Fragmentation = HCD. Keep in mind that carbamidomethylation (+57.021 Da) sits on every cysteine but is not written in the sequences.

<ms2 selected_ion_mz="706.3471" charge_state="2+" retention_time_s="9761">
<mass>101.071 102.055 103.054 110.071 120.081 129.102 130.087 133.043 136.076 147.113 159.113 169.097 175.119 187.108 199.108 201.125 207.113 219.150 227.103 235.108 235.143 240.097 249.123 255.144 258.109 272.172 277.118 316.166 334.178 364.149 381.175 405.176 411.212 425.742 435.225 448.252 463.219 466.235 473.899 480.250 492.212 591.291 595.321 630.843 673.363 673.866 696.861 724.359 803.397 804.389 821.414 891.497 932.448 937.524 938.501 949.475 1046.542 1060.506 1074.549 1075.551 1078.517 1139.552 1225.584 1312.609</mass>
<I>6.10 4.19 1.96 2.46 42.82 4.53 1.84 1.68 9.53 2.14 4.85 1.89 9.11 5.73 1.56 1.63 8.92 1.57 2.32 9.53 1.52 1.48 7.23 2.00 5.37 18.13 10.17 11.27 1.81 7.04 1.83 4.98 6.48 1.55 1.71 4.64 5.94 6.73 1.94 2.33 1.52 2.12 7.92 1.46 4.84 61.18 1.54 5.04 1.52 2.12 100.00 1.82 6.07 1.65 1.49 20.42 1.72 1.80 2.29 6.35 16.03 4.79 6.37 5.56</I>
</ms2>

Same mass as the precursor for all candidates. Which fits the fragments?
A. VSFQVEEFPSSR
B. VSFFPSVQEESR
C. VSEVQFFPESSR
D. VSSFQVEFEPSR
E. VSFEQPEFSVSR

Selected: E, VSFEQPEFSVSR. Matched b and y ions stand at 6 for A, 7 for B, 4 for C, 4 for D and 13 for E.

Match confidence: 99%
What each peak is:
  821.414 y7
  120.081 imm. F
  949.475 y8
  1078.517 y9
  316.166 b3-H2O
  277.118 int. FE
  235.108 int. SF
  175.119 y1
  207.113 int. SF-CO
  595.321 y5
  249.123 int. FE-CO
  364.149 int. SFE
  466.235 y8-H2O++
  411.212 y7++
  1225.584 y10
  101.071 imm. Q
  932.448 y8-NH3
  463.219 b4
  187.108 b2
  1312.609 y11
  258.109 int. EQ
  724.359 y6
  405.176 int. FEQ
  159.113 a2
  448.252 y4
  102.055 imm. E
  227.103 int. PE
  804.389 y7-NH3
  169.097 b2-H2O
  334.178 b3
  1060.506 y9-H2O
  435.225 a4
  199.108 int. PE-CO
  803.397 y7-H2O
  492.212 int. SFEQ
  240.097 int. EQ-H2O